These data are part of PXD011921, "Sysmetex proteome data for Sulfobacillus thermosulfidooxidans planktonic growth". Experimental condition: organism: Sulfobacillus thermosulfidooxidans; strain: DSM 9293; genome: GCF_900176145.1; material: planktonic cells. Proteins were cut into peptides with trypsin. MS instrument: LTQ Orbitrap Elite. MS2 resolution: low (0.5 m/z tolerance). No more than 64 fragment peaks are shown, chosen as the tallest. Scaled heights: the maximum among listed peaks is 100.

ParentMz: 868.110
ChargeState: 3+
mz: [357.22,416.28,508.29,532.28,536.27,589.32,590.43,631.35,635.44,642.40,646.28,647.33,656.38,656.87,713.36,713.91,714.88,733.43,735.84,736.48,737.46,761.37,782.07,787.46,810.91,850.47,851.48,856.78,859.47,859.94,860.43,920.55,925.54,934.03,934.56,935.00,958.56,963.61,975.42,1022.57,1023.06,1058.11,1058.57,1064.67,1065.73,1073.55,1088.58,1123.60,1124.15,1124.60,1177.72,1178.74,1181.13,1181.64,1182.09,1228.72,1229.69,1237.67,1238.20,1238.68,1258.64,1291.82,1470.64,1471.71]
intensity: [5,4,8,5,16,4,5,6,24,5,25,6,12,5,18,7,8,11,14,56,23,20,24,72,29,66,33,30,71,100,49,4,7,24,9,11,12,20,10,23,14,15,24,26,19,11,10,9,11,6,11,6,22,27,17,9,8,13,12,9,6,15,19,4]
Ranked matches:
1) KLDMASTGNAGGAHNLTLNPGQGHLK: 0.99
Modifications: none
Monoisotopic mass: 2601.3082 Da
Intensity explained: 44%
Backbone bonds with an ion: 12 of 25
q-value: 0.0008
Observed mass: 2601.308 Da
Residues the ladder does not order: S6-A13, P20-K26
Fragment assignments: {"736.48": "y7", "850.47": "y8", "963.61": "y9", "1064.67": "y10", "1177.72": "y11", "589.32": "y11++", "1291.82": "y12", "714.88": "y13++", "1022.57": "y21++", "1058.11": "y22++", "1123.60": "y23++", "1181.13": "y24++", "1237.67": "y25++", "357.22": "b3", "656.38": "b14++", "713.36": "b15++", "934.03": "b19++", "787.46": "b8-NH3", "646.28": "b6 or y12++", "1228.72": "b25++ or y25-H2O++", "737.46": "y7 M+1", "851.48": "y8 M+1", "1065.73": "y10 M+1", "1178.74": "y11 M+1"}